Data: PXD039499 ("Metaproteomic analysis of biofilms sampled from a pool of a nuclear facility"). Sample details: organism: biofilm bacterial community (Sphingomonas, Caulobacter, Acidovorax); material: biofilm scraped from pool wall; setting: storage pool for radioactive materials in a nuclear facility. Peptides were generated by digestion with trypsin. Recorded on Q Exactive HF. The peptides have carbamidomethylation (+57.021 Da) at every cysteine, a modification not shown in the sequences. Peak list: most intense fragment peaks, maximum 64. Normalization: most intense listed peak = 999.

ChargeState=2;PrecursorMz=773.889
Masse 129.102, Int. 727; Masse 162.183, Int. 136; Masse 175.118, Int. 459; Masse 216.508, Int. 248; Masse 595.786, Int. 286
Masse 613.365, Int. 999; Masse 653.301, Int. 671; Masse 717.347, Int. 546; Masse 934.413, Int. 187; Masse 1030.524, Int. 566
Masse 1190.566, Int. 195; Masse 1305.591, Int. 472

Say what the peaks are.
613.365 y5, 653.301 y10^2, 1030.524 y8, 717.347 y11^2, 1305.591 y10, 175.118 y1, 595.786 y9^2, 1190.566 y9, 934.413 b7

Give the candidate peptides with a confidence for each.
IKDCCEKPIVER
Probability: 99%

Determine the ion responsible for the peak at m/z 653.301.
The peak at m/z 653.301 is assigned to y10^2, which represents the last 10 residues (DCCEKPIVER), charge 2+.

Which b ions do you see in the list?
b7.